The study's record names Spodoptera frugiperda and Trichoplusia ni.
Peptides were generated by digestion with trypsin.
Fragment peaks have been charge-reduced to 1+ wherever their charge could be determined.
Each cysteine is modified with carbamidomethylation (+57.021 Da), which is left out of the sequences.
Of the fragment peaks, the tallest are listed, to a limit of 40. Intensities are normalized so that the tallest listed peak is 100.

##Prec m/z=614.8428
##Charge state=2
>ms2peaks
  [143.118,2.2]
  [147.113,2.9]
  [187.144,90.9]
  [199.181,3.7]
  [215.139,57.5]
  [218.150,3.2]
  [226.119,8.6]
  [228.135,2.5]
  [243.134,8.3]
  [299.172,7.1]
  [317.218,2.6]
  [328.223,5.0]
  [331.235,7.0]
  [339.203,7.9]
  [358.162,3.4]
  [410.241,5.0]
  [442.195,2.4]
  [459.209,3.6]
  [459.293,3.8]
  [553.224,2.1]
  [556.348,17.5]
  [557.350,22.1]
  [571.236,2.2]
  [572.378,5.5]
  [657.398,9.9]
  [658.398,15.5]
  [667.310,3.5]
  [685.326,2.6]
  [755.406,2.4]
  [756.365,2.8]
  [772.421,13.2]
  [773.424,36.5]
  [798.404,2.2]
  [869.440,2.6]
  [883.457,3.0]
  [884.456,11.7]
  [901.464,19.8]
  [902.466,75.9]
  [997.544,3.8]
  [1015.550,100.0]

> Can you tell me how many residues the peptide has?
Its length is 11 residues.

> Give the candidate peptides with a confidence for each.
TLIEDTPQLAK (confidence 99%)

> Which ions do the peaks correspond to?
* 147.113 = y1
* 218.150 = y2
* 331.235 = y3
* 459.293 = y4
* 556.348 = y5
* 657.398 = y6
* 772.421 = y7
* 901.464 = y8
* 215.139 = b2
* 328.223 = b3
* 883.457 = y8-H2O
* 187.144 = a2
* 226.119 = internal PQ
* 243.134 = internal IE
* 339.203 = internal PQL
* 358.162 = internal IED
* 410.241 = internal PQLA
* 442.195 = internal DTPQ
* 459.209 = internal IEDT

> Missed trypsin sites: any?
No.

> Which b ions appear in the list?
b2 and b3.